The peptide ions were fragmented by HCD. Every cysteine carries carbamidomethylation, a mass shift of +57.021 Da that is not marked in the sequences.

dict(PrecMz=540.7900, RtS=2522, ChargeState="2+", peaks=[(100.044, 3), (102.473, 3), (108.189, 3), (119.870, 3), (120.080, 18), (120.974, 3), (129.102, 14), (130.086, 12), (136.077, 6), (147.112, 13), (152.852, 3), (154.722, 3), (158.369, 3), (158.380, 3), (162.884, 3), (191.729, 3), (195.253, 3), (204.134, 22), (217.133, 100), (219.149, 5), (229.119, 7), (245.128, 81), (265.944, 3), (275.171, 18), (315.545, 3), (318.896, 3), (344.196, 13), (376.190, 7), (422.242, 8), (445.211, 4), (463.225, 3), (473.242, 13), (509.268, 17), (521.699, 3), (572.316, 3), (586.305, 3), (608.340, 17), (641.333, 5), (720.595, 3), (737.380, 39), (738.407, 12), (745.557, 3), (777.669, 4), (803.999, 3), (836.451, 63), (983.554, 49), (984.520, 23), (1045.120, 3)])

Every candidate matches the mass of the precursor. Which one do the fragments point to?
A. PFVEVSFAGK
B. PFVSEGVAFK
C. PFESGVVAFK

A, i.e. PFVEVSFAGK.

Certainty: 0.99
Marked peaks: 120.08: Imm-F, 129.10: y1-H2O, 130.09: y1-NH3, 147.11: y1, 204.13: y2, 217.13: a2, 229.12: internal VE, 245.13: b2, 275.17: y3, 344.20: b3, 422.24: y4, 473.24: b4, 509.27: y5, 608.34: y6, 641.33: b6-H2O, 737.38: y7, 836.45: y8